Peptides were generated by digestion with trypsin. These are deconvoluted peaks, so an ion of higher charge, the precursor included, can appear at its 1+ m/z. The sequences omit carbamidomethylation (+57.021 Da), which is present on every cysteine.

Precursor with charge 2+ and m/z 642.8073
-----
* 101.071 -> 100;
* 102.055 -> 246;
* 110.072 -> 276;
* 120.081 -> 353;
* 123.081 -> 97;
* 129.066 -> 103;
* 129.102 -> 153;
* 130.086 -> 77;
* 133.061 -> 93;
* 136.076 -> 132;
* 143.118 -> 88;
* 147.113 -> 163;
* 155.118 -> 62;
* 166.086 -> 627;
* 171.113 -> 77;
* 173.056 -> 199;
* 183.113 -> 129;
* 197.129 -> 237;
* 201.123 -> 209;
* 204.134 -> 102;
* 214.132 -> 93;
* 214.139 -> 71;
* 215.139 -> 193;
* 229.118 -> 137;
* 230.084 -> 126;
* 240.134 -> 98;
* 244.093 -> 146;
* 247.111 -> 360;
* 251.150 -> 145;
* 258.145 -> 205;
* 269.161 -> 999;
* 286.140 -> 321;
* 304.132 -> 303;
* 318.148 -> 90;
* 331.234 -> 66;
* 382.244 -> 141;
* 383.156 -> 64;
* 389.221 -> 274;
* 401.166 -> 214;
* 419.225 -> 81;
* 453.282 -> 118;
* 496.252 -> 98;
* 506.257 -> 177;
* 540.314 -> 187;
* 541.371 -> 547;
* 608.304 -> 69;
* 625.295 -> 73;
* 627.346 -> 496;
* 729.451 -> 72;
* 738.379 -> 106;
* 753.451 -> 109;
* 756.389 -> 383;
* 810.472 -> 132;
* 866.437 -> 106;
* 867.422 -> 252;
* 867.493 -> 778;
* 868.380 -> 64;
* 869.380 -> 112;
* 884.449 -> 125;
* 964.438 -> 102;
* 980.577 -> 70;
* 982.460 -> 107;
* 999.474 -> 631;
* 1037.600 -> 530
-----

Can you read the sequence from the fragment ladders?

For the precursor at m/z 642.8073 in charge state 2+, the neutral mass is 1283.600 Da.

In the y series, reading runs from the C-terminus and begins at water plus a proton (19.018):
y2 269.161: +250.143 = possibly H + L/I (order not shown)
y3 382.244: +113.083 = L/I
y4 453.282: +71.038 = A
y5 540.314: +87.032 = S
y6 627.346: +87.032 = S
y7 756.389: +129.043 = E
y8 884.449: +128.060 = Q
y9 999.474: +115.025 = D
How far from the last y ion to MH+? 285.13 = possibly E + R, or V + W (order not shown)

b series read N-terminus first; origin at a proton (1.007):
b2 173.056: +172.049 = possibly D + G (order not shown)
b3 286.140: +113.084 = L/I
b4 401.166: +115.026 = D

So far the sequence reads (172.049 Da)LDQESSAL(250.143 Da), with masses in place of the unread parts. Read L as L or I.

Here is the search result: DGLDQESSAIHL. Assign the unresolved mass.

- DG: calculated 172.048, observed 172.049
- HL: calculated 250.143, observed 250.143
Peptide mass: 1283.599 Da (calculated).

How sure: 0.99
Ions assigned:
mz,ion
269.161,y2+
382.244,y3+
453.282,y4+
540.314,y5+
627.346,y6+
756.389,y7+
884.449,y8+
999.474,y9+
173.056,b2+
286.140,b3+
401.166,b4+
251.150,y2-H2O+
738.379,y7-H2O+
866.437,y8-H2O+
867.422,y8-NH3+
383.156,b4-H2O+
258.145,a3+
101.071,Imm-Q
102.055,Imm-E
110.072,Imm-H